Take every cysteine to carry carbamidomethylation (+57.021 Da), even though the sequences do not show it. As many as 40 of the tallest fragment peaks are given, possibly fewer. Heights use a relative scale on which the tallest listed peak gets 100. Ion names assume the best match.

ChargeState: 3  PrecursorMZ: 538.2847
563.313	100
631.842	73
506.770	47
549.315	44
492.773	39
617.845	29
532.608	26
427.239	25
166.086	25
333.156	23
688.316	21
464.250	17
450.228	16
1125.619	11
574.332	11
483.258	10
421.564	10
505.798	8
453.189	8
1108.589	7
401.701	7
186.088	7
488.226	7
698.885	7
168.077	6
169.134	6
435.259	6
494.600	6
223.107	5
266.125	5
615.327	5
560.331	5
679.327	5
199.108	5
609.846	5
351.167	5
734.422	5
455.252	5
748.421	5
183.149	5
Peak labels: y1 (166.086), y2 (223.107), y3 (351.167), y4 (488.226), b6++ (401.701), b7++ (450.228), b8++ (506.770), b9 (1125.619), b9++ (563.313), b10++ (631.842), y3-H2O (333.156), b5-NH3 (688.316), b9-NH3 (1108.589), precursor-NH3+++ (532.608), int QG (186.088), int HQ (266.125)
Likeliest peptide: DRRYNPPIIHQGF
How sure: 0.99
Modifications: none; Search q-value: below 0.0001; Source protein: C-C motif chemokine 6 (Ccl6, P27784); Observed mass: 1611.832 Da; Order taken from the database: D1-P6

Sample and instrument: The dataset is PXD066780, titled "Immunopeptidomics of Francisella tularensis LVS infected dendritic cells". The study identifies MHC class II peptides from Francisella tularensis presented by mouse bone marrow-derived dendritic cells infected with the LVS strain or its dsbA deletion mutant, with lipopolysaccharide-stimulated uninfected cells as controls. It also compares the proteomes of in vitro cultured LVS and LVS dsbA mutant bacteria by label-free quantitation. Data were acquired on peptides that had not been treated with a protease. Mass spectrometer used: Q Exactive.